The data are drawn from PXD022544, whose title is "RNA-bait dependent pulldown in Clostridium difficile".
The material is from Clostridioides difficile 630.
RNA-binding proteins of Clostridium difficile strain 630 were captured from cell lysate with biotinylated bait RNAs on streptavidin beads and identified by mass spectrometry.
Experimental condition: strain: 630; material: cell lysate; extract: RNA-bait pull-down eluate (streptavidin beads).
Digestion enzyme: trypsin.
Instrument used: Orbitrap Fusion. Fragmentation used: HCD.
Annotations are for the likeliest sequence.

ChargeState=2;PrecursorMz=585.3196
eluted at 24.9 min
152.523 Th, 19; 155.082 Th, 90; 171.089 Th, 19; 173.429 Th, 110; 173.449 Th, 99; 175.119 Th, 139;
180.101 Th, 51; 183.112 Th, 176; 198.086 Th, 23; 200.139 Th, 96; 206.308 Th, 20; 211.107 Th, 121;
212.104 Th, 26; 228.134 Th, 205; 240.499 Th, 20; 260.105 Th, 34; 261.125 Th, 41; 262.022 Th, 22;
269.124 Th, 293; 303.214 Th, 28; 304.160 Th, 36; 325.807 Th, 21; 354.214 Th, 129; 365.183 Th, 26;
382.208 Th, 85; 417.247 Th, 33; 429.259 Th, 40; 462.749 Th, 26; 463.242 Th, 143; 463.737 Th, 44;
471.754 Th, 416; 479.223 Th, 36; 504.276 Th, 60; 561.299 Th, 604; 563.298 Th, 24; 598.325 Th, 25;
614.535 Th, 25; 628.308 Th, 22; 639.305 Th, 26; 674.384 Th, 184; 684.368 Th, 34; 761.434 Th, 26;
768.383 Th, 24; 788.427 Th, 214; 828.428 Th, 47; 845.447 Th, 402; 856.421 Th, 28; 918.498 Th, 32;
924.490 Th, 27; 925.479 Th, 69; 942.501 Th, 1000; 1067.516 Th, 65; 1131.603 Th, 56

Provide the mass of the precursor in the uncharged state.
Result 1168.625 Da; calc: (m/z − 1.00728) × 2.

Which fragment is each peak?
  175.119 y1 +R
  304.160 y2 +E
  417.247 y3 +I
  504.276 y4 +S
  561.299 y5 +G
  674.384 y6 +I
  788.427 y7 +N
  845.447 y8 +G
  942.501 y9 +P
  471.754 y9++
  228.134 b2 +IN
  382.208 b4 +PG
  828.428 y8-NH3
  924.490 y9-H2O
  925.479 y9-NH3
  462.749 y9-H2O++
  463.242 y9-NH3++
  211.107 b2-NH3
  365.183 b4-NH3
  479.223 b5-NH3
  200.139 a2
  354.214 a4
  155.082 int(PG)
  212.104 int(NP)
  269.124 int(NPG)

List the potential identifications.
INPGNIGSIER
Posterior probability: 99%

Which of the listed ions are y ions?
y1, y2, y3, y4, y5, y6, y7, y8 and y9.

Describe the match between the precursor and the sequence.
m/z calculated: 585.3173. Resulting error: +3.9 ppm.